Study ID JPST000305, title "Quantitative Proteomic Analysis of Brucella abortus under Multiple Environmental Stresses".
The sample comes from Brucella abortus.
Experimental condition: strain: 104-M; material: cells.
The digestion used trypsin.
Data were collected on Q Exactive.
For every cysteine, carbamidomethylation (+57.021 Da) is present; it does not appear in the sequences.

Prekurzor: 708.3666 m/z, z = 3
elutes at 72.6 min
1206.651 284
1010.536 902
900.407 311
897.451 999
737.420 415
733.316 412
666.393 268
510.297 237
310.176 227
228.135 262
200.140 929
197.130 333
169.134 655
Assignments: 310.176 y2 +YK | 510.297 y4 +TV | 666.393 y6 +GV | 737.420 y7 +A | 897.451 y8 +C | 1010.536 y9 +L | 1206.651 y11 +PV | 228.135 b2 +NI | 733.316 b6 | 900.407 b8-NH3 | 200.140 a2 | 169.134 int PV-CO | 197.130 int PV
Top candidate: NIDFNEIAPVLCAGVTVYK 99%
Mods: only the fixed ones; Formula: C96H151N23O29S; Mass error: +0.5 ppm; Share of listed intensity explained: 100%; Backbone bonds with an ion: 9 of 18